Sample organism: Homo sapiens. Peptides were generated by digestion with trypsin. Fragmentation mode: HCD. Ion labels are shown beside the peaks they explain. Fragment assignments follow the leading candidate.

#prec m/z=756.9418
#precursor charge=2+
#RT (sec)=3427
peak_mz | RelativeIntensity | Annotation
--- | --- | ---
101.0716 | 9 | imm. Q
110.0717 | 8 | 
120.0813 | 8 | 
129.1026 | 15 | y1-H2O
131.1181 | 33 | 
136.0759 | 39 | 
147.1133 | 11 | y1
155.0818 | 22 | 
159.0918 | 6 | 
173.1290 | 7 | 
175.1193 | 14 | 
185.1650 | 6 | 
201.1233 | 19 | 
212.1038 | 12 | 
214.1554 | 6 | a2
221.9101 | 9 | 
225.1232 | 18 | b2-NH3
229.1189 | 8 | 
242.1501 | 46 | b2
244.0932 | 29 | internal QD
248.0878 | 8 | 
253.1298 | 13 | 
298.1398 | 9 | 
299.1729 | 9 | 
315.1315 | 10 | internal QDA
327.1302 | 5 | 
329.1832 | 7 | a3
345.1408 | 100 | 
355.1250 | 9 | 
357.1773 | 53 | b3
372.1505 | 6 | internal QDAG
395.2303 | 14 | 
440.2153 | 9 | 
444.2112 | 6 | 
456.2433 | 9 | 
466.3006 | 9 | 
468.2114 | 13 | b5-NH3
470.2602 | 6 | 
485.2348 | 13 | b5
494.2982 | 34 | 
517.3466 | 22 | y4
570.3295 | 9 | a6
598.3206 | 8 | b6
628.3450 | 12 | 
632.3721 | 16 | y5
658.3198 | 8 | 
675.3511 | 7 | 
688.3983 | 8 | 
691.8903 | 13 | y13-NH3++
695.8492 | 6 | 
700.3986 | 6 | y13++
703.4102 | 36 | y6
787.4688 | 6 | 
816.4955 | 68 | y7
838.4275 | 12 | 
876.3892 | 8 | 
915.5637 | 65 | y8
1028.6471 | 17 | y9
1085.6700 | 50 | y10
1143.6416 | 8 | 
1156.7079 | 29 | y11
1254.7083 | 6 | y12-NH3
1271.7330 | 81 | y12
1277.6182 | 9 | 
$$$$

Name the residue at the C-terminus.
Lysine [K].

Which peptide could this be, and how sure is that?
IQDAGLVLADTLRK, probability 0.99

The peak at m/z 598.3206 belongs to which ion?
The peak at m/z 598.3206 is assigned to b6, which represents the first 6 residues (IQDAGL), charge 1+.

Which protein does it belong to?
Hydroxyacid-oxoacid transhydrogenase, mitochondrial (ADHFE1, Q8IWW8), residues 396 to 409.

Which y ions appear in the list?
y1, y4, y5, y6, y7, y8, y9, y10, y11, y12 and y13.

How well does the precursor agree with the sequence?
From the calculated m/z, 756.9408, an error of +1.3 ppm follows.